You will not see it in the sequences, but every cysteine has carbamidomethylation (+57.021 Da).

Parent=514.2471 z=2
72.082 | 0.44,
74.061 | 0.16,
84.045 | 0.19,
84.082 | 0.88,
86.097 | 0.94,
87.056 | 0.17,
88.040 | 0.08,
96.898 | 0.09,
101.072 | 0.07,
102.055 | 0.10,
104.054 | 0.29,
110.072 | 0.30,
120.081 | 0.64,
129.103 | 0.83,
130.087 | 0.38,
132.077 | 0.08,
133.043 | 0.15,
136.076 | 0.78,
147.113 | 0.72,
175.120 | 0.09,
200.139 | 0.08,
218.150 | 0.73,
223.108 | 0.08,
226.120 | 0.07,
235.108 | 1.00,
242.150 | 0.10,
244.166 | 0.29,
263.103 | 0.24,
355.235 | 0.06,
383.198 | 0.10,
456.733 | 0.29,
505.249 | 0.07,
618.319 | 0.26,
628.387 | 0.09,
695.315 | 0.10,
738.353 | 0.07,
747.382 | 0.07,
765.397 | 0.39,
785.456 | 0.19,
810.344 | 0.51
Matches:
  DFFERDAK (prob. 99%)
PTMs: none | Chemical formula: C46H66N12O15 | Precursor mass error: +2.5 ppm | Intensity explained: 62% | Bond coverage: 6 of 7 | Measured neutral mass: 1026.480 Da
Peak labels: 147.113 -> y1 | 218.150 -> y2 | 618.319 -> y5 | 765.397 -> y6 | 383.198 -> y6 2+ | 456.733 -> y7 2+ | 263.103 -> b2 | 695.315 -> b5 | 810.344 -> b6 | 129.103 -> y1-H2O | 130.087 -> y1-NH3 | 200.139 -> y2-H2O | 747.382 -> y6-H2O | 88.040 -> a1 | 235.108 -> a2 | 84.045 -> imm. E-H2O | 84.082 -> imm. K-NH3 | 102.055 -> imm. E | 120.081 -> imm. F

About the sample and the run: The biological material was derived from Mus musculus. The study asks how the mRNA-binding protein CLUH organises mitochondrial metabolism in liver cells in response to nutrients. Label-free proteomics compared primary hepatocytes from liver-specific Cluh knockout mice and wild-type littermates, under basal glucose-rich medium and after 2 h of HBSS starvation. Conditions of this sample: material: primary hepatocytes; genotype: liver-specific Cluh knockout. Digested with trypsin. Instrument: Q Exactive, HCD.